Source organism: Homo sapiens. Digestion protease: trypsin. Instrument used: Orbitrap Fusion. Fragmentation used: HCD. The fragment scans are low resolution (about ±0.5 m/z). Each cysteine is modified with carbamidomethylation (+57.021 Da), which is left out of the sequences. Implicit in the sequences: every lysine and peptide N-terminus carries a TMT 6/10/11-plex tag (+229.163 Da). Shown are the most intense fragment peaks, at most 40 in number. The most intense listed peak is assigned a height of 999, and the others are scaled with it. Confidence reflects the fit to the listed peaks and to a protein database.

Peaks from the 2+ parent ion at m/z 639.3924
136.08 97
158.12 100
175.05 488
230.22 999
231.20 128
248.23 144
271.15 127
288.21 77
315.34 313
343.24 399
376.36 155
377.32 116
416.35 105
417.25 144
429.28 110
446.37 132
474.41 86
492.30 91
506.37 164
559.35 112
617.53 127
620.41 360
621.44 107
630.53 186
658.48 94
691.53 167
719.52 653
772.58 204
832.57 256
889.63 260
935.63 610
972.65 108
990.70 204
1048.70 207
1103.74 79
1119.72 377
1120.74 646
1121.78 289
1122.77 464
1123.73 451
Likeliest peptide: IYNVIGTLR (prob. 99%)
Modifications: only the fixed ones
Calculated mass: 1276.7706 Da
Error: -0.3 ppm
Intensity explained: 53%
Bonds covered: 8 of 8
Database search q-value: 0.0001
Stretches of unproven order: none
Assignments: imm Y 136.08; y1-NH3 158.12; y1 175.05; y2 288.21; a1 315.34; b1 343.24; y4-NH3 429.28; y4 446.37; b2 506.37; y5 559.35; b3 620.41; b3 iso1 621.44; p-H2O++ 630.53; y6 658.48; a4 691.53; b4 719.52; y7 772.58; b5 832.57; b6 889.63; y8 935.63; b7-H2O 972.65; b7 990.70; b8 1103.74